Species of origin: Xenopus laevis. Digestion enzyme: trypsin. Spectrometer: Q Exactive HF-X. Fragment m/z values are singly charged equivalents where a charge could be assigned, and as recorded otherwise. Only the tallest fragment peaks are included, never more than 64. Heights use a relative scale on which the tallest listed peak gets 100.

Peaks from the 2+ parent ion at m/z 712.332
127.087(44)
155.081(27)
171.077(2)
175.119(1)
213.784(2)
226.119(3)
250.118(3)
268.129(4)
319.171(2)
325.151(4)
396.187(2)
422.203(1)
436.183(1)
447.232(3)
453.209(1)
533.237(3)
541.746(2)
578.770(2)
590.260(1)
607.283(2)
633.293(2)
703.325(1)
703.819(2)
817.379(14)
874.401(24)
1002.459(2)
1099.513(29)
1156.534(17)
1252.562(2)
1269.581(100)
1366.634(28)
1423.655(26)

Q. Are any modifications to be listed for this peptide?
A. Yes, list oxidation on P3.

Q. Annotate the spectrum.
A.
175.119  y1
319.171  y3
447.232  y4
633.293  y6
817.379  y8
874.401  y9
1002.459  y10
1099.513  y11
1156.534  y12
578.770  y12++
1269.581  y13
1366.634  y14
155.081  b2
268.129  b3
325.151  b4
422.203  b5
607.283  b7
541.746  y11-NH3++
1252.562  y13-NH3
250.118  b3-H2O
533.237  b6-NH3
590.260  b7-NH3
127.087  a2
703.325  parent-H2O++
703.819  parent-NH3++
1423.655  parent
171.077  internal P[+15.9949]G
226.119  internal PQ
396.187  internal P[+15.9949]GPQ
453.209  internal P[+15.9949]GPQG

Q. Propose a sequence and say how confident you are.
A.
1. GPP[+15.9949]GPQGPSGEQGSR	90%

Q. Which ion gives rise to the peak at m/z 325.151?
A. What appears at m/z 325.151 is b4, namely the first 4 residues (GPPG), charge 1+.

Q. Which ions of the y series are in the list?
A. y1, y3, y4, y6, y8, y9, y10, y11, y12, y13 and y14.

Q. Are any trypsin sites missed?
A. Count: 0.